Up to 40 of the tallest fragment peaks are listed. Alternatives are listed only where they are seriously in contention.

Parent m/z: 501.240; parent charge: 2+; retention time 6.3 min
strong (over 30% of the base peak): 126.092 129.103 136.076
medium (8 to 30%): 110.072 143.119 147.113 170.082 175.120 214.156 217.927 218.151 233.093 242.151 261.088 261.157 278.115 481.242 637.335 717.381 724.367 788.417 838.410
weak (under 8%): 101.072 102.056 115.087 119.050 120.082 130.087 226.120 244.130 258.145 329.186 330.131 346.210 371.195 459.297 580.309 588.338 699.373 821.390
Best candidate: YNSGVGYNK
ID confidence: secure, 99%
Modified residues: none | Calculated mass: 1000.4614 Da | Matched intensity: 49% | Cleavages seen: 7 of 8 | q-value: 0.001 | Observed mass: 1000.465 Da | Order not shown by the fragments: G6-Y7
Ions assigned:
y1	147.113
y2	261.157
y4	481.242
y5	580.309
y6	637.335
y7	724.367
y8	838.410
b2	278.115
y1-H2O	129.103
y1-NH3	130.087
y2-NH3	244.130
y8-NH3	821.390
b2-NH3	261.088
immonium Y	136.076

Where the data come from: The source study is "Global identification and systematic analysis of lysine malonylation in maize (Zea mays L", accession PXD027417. The origin of the sample is Zea mays. Sample details: strain: Qingnong-11; material: young leaves; time: four-leaf stage; setting: greenhouse, 25 °C; extract: anti-malonyllysine antibody enrichment of tryptic peptides. Enzymatic digestion was performed using trypsin. Fragment spectra were generated by HCD and measured on Q Exactive Plus.